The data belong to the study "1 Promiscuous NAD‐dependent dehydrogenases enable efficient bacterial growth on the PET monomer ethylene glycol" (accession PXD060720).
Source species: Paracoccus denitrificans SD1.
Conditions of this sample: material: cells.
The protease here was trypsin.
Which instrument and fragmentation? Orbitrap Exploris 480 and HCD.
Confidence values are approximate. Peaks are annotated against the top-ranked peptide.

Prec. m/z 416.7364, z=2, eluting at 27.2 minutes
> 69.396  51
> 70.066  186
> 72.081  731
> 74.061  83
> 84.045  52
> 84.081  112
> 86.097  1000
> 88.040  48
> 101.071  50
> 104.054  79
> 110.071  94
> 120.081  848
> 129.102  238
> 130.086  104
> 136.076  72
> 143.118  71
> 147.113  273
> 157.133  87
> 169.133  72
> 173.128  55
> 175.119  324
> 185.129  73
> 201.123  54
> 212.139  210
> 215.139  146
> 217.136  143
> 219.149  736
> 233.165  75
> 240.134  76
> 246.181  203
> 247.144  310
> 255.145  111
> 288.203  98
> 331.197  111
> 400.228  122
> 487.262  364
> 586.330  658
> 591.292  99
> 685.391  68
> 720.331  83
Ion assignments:
175.119  y1 +R
400.228  y4 +GAP
487.262  y5 +S
586.330  y6 +V
685.391  y7 +V
247.144  b2 +FV
255.145  y2-NH3
219.149  a2
70.066  imm. P
72.081  imm. V
120.081  imm. F
Likeliest peptide: FVVSGAPR, secure, 99%
Molecular formula: C38H61N11O10 | Matched intensity: 53% | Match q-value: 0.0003 | Organism: Paracoccus denitrificans | Precursor neutral mass: 831.458 Da